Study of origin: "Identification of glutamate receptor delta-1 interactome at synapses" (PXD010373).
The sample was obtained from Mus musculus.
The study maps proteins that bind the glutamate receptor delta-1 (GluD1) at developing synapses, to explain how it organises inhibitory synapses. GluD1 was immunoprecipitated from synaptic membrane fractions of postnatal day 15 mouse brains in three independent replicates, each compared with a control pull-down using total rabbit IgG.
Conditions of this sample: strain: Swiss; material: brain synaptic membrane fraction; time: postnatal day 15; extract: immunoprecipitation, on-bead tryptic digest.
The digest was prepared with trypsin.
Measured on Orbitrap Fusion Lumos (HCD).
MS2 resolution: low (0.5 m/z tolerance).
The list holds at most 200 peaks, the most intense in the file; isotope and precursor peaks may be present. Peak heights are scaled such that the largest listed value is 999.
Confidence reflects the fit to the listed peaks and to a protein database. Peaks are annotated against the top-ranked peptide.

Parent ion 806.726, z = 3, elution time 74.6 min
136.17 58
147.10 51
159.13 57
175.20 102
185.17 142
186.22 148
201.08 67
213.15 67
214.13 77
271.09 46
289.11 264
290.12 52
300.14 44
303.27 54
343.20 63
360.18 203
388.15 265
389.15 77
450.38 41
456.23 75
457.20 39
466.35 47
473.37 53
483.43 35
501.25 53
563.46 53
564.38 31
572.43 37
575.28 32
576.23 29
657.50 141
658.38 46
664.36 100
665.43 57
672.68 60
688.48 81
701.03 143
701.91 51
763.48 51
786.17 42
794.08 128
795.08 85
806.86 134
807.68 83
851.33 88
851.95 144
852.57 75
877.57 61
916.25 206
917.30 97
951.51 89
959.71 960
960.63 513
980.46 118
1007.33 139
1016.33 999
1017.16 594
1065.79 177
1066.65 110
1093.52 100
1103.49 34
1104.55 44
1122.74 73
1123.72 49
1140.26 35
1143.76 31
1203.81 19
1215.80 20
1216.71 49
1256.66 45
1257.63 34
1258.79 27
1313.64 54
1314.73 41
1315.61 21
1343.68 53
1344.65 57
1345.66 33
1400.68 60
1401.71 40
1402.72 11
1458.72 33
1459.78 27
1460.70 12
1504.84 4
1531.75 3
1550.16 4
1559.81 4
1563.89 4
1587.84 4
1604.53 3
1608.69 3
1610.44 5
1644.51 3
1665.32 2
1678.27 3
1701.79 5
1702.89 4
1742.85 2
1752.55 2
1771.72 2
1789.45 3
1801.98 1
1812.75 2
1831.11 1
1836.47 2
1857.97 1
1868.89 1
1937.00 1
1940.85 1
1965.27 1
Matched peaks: y1 +K 147.10 | y2 +R 303.27 | y3 +F 450.38 | y4 +L 563.46 | y5 +T 664.36 | y6 +V 763.48 | y7 +N 877.57 | y8 +C 980.46 | y9 +L 1093.52 | y10 +Y 1256.66 | y11 +S 1343.68 | y12 +D 1458.72 | y13++ +Q 794.08 | y14 +D 1701.79 | y14++ 851.33 | y15++ +E 916.25 | y16++ +S 959.71 | y17++ +L 1016.33 | y18++ +V 1065.79 | y19++ +N 1122.74 | b2 +SS 175.20 | b3 +N 289.11 | b4 +V 388.15 | b5 +L 501.25 | b3-H2O 271.09 | a4 360.18 | immonium Y 136.17 | b4 isotope 389.15 | y5 isotope 665.43 | y10 isotope 1257.63 | y12 isotope 1459.78 | y14 isotope 1702.89
Possible peptides:
1. SSNVLSEDQDSYLCNVTLFRK (99%)
Modified residues: none | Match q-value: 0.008 | From protein: V-type proton ATPase subunit C 1 (Atp6v1c1, Q9Z1G3) | Organism: Mus musculus | Measured neutral mass: 2417.156 Da | Order not fixed by the main ion series: none